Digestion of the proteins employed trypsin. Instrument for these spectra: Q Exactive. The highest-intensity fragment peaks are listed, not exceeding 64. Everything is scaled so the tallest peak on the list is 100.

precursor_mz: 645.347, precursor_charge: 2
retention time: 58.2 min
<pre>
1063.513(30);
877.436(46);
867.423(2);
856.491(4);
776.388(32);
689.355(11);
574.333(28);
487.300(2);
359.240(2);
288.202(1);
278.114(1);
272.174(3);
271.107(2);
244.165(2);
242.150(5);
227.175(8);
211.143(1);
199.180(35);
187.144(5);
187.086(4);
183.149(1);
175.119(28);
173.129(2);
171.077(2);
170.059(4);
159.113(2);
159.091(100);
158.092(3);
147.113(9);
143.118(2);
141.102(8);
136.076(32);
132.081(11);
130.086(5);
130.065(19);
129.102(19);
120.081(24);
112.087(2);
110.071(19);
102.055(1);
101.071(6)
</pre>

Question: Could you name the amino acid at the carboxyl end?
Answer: It is arginine (R).

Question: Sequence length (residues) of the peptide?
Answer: 11 amino acid residues.

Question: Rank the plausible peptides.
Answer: LLWTSDSQALR
Assignment confidence: 99%

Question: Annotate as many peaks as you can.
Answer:
  159.091 imm. W
  877.436 y8+
  199.180 a2+
  776.388 y7+
  1063.513 y9+
  175.119 y1+
  574.333 y5+
  689.355 y6+
  227.175 b2+
  101.071 imm. Q
  158.092 y1-NH3+
  359.240 y3+
  487.300 y4+
  112.087 imm. R-NH3
  288.202 y2+

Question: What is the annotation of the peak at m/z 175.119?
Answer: m/z 175.119 is identified as y1+, representing the last residue (R), charge 1+.